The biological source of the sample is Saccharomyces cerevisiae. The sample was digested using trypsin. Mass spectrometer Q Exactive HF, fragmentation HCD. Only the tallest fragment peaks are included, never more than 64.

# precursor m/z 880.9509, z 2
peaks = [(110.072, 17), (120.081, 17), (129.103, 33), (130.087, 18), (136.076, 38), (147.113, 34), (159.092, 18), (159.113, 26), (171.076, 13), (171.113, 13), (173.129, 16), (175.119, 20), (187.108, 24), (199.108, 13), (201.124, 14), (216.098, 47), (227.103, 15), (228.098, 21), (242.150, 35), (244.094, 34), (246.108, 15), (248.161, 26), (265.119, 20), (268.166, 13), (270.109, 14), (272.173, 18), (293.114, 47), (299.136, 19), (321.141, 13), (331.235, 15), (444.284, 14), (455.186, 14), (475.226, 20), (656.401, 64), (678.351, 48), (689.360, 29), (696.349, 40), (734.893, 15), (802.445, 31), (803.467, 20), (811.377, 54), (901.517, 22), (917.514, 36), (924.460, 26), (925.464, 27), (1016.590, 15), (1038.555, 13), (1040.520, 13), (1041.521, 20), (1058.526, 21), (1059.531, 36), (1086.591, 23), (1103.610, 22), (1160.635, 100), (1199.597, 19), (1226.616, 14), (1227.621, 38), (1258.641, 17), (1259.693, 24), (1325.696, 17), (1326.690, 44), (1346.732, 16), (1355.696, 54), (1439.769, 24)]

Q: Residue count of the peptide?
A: 17 residues long.

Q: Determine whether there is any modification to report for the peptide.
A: No.

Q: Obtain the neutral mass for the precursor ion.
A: 1759.887 Da, where the mass equals 2 times (m/z − 1.00728).

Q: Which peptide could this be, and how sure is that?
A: NEGNSVGSVNFPEVALK - 90%

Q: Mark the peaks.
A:
- 1160.635: y11
- 656.401: y6
- 216.098: a2
- 917.514: y8
- 244.094: b2
- 147.113: y1
- 129.103: y1-H2O
- 1259.693: y12
- 1086.591: y10-NH3
- 1103.610: y10
- 803.467: y7
- 130.087: y1-NH3
- 120.081: imm(F)
- 1346.732: y13
- 331.235: y3
- 1016.590: y9

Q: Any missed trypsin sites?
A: Missed sites: 0.